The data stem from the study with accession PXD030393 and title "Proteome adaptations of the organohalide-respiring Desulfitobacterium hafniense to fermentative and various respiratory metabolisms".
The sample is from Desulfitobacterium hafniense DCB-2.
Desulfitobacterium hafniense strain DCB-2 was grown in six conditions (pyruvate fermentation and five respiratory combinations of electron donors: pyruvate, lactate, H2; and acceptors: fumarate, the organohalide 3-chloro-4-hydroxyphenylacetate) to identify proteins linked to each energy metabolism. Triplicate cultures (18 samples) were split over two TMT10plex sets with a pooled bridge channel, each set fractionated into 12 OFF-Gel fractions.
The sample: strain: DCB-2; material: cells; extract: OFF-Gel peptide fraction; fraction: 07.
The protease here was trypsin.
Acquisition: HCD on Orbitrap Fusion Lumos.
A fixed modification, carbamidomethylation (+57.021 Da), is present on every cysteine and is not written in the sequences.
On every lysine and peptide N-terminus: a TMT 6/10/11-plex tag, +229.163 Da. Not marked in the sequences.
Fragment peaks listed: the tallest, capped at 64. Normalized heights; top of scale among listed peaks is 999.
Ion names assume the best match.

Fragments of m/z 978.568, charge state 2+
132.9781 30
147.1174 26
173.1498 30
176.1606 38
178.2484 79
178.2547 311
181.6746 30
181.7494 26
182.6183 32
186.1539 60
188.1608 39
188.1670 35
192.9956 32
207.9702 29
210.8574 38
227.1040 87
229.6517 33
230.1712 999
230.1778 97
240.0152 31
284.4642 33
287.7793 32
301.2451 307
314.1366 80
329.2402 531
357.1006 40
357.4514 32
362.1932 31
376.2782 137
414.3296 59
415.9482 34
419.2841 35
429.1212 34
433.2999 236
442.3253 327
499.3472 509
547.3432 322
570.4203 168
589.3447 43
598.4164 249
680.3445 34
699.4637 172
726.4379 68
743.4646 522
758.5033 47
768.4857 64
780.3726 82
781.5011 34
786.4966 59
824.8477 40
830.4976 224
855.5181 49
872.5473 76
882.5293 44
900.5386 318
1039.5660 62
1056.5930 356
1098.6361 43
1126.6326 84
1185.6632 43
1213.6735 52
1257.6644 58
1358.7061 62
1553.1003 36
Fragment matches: {"376.2782": "y1 +K", "433.2999": "y2 +G", "547.3432": "y3 +N", "743.4646": "y5 +PV", "830.4976": "y6 +S", "1056.5930": "y8 +PE", "1257.6644": "y10 +SN", "1358.7061": "y11 +T", "329.2402": "b1 +V", "442.3253": "b2 +I", "499.3472": "b3 +G", "598.4164": "b4 +V", "699.4637": "b5 +T", "786.4966": "b6 +S", "900.5386": "b7 +N", "1126.6326": "b9 +PE", "1213.6735": "b10 +S", "726.4379": "y5-NH3", "1039.5660": "y8-NH3", "768.4857": "b6-H2O", "882.5293": "b7-H2O", "301.2451": "a1", "414.3296": "a2", "570.4203": "a4", "758.5033": "a6", "872.5473": "a7", "1098.6361": "a9", "227.1040": "PE internal", "314.1366": "PES internal", "230.1712": "intact tag"}
Possible peptides:
  VIGVTSNPESPVNGK, high
Modified residues: only the fixed ones; Calculated monoisotopic mass: 1955.1093 Da; Intensity explained: 80%; Protein: Formate dehydrogenase, alpha subunit (Dhaf_1398, B8FNS9); Taxon: Desulfitobacterium hafniense; Neutral mass: 1955.121 Da; Stretches of unproven order: P8-E9, P11-V12